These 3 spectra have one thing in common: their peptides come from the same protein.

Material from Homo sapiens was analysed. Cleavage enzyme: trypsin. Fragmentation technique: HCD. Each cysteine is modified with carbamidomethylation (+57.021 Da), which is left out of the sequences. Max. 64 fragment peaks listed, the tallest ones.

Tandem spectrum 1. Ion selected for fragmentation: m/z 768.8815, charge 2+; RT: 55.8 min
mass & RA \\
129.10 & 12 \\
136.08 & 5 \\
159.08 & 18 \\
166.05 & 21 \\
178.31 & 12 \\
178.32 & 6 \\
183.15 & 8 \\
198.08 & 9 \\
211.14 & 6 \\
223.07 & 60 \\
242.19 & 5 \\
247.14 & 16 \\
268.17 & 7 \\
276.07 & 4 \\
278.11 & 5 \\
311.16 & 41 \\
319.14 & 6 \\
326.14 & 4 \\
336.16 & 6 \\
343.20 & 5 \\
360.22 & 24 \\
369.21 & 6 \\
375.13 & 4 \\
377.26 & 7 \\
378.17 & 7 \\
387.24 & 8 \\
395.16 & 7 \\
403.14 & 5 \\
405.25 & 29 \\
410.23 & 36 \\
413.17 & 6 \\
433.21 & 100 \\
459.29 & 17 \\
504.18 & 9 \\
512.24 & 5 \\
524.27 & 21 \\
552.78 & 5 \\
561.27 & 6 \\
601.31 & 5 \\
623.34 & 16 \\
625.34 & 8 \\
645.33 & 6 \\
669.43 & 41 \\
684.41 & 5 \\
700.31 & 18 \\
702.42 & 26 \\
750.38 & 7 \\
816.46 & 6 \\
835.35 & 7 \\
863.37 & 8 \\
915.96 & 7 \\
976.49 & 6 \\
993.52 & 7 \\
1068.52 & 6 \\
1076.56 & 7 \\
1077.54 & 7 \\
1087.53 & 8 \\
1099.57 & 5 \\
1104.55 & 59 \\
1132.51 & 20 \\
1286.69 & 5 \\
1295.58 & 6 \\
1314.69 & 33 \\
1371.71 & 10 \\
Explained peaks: 166.05 -> y1 +M[+15.9949], 223.07 -> y2 +G, 336.16 -> y3 +L, 433.21 -> y4 +P, 561.27 -> y5 +Q, 835.35 -> y7 +NC, 1132.51 -> y10 +PTV, 1295.58 -> y11 +Y, 242.19 -> b2 +KI, 405.25 -> b3 +Y, 702.42 -> b6 +PTV, 816.46 -> b7 +N, 976.49 -> b8 +C, 1104.55 -> b9 +Q, 552.78 -> b9²⁺, 601.31 -> b10²⁺ +P, 1314.69 -> b11 +L, 1371.71 -> b12 +G, 159.08 -> y2-CH4SO, 369.21 -> y4-CH4SO, 1068.52 -> y10-CH4SO, 387.24 -> b3-H2O, 684.41 -> b6-H2O, 343.20 -> b6-NH3²⁺, 1087.53 -> b9-NH3, 377.26 -> a3, 1076.56 -> a9, 1286.69 -> a11, 183.15 -> internal PL-CO, 211.14 -> internal PL, 268.17 -> internal PLG, 403.14 -> internal NCQ, 700.31 -> internal PTVNCQ, 136.08 -> imm. Y
Best candidate: KIYPTVNCQPLGM[+15.9949] (secure)

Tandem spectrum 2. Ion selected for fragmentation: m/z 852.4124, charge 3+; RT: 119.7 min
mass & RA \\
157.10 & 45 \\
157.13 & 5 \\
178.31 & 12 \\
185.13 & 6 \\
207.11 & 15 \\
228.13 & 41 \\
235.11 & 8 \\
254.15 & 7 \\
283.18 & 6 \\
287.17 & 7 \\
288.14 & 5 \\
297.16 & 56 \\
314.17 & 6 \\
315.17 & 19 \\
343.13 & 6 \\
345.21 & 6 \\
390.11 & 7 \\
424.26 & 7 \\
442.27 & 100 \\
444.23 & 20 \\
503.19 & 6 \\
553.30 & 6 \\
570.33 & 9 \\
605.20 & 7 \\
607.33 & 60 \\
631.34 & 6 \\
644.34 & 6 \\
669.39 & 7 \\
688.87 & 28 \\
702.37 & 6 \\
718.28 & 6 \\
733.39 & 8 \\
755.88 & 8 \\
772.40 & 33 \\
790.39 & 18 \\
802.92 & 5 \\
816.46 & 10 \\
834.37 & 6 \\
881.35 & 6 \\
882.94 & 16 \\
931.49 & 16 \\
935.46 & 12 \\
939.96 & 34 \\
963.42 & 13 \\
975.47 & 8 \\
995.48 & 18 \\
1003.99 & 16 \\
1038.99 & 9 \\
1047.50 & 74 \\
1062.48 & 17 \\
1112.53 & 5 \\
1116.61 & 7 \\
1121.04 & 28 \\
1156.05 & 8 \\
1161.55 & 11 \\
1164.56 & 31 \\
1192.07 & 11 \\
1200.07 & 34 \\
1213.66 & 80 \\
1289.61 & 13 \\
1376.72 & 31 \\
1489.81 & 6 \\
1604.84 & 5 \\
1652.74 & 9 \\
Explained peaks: 345.21 -> y3 +PTK, 442.27 -> y4 +P, 570.33 -> y5 +Q, 669.39 -> y6 +V, 816.46 -> y7 +F, 931.49 -> y8 +D, 1116.61 -> y10 +GK, 1213.66 -> y11 +P, 607.33 -> y11²⁺, 1376.72 -> y12 +Y, 688.87 -> y12²⁺, 1489.81 -> y13 +I, 1604.84 -> y14 +D, 802.92 -> y14²⁺, 882.94 -> y15²⁺ +C, 939.96 -> y16²⁺ +N, 1003.99 -> y17²⁺ +Q, 1047.50 -> y18²⁺ +S, 1121.04 -> y19²⁺ +F, 1164.56 -> y20²⁺ +S, 1200.07 -> y21²⁺ +A, 157.10 -> b1 +[+43.0058]-I, 228.13 -> b2 +A, 315.17 -> b3 +S, 424.26 -> y4-H2O, 553.30 -> y5-NH3, 995.48 -> y17-NH3²⁺, 1038.99 -> y18-NH3²⁺, 1112.53 -> y19-NH3²⁺, 1156.05 -> y20-NH3²⁺, 297.16 -> b3-H2O, 444.23 -> b4-H2O, 287.17 -> a3, 207.11 -> internal SF-CO, 235.11 -> internal SF, 283.18 -> internal PGK, 390.11 -> internal NCD, 503.19 -> internal NCDI, 644.34 -> internal PGKDFV
Best candidate: [+43.0058]-IASFSQNCDIYPGKDFVQPPTK (probable)

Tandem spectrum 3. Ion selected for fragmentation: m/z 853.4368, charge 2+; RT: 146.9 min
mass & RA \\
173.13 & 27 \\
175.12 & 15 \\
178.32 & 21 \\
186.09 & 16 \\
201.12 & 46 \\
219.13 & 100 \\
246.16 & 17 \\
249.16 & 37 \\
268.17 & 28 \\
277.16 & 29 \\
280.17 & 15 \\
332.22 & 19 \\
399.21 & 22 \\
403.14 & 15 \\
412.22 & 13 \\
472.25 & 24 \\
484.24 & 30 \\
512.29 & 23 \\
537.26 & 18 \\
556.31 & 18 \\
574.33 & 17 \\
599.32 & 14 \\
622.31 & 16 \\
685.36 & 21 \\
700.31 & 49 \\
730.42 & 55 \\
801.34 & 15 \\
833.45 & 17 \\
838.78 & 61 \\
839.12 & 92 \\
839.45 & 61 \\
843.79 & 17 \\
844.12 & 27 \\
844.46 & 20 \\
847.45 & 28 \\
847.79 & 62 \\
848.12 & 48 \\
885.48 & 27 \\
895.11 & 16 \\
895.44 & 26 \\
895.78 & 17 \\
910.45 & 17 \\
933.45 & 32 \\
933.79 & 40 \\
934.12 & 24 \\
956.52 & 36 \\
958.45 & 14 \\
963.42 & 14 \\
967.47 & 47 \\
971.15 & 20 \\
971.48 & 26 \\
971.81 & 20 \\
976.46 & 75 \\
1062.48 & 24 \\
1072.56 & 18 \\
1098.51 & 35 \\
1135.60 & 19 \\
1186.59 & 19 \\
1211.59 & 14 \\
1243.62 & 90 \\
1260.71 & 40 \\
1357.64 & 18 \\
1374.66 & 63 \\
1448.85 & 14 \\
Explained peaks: 219.13 -> y2 +SL, 332.22 -> y3 +I, 730.42 -> y7, 277.16 -> b2 +IY, 574.33 -> b5 +PTV, 976.46 -> b8 +NCQ, 1186.59 -> b10 +PL, 1243.62 -> b11 +G, 1374.66 -> b12 +M, 201.12 -> y2-H2O, 556.31 -> b5-H2O, 958.45 -> b8-H2O, 1357.64 -> b12-NH3, 249.16 -> a2, 268.17 -> internal PLG, 399.21 -> internal PLGM, 403.14 -> internal NCQ, 412.22 -> internal PTVN, 512.29 -> internal PLGMI, 599.32 -> internal PLGMIS, 700.31 -> internal PTVNCQ
Best candidate: IYPTVNCQPLGMISL (secure)

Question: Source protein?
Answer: Kininogen-1 (KNG1, P01042).

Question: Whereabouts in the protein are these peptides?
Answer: IASFSQNCDIYPGKDFVQPPTK (241-262), KIYPTVNCQPLGM (363-375), IYPTVNCQPLGMISL (364-378).

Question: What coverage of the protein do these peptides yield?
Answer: Sequence coverage: 38/644 residues, 6%.